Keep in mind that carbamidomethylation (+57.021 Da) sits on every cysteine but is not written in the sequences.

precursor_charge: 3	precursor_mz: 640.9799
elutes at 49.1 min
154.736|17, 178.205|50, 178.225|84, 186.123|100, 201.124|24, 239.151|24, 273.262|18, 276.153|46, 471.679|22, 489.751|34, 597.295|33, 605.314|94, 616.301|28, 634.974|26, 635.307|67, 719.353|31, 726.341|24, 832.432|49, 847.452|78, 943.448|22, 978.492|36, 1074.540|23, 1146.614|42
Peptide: QKLEEDAEMK(+114.04)SLEEK (90%)
PTMs: a diglycine remnant of ubiquitin on K10 | Molecular formula: C79H133N21O32S | Precursor error: +1.7 ppm | Bond coverage: 4 of 14 | Organism: Homo sapiens | Measured neutral mass: 1919.918 Da | Order taken from the database: Q1-E8, S11-E13, E14-K15
Peak identities:
201.12: internal SL
239.15: b2-18
276.15: y2
489.75: y7^2
605.31: y5
634.97: precursor-18^3
635.31: precursor-17^3
847.45: y6
943.45: b8
978.49: y7

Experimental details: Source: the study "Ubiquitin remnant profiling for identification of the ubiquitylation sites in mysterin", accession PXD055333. Source species: Homo sapiens. Recorded for this sample: strain: HEK293T; material: cells; genotype: mysterin RING finger mutant (H4014N) overexpression; extract: K-ε-GG ubiquitin remnant peptide enrichment. Proteins were subjected to digestion with trypsin. The instrument in this experiment was Orbitrap Fusion Lumos; ions were fragmented by HCD.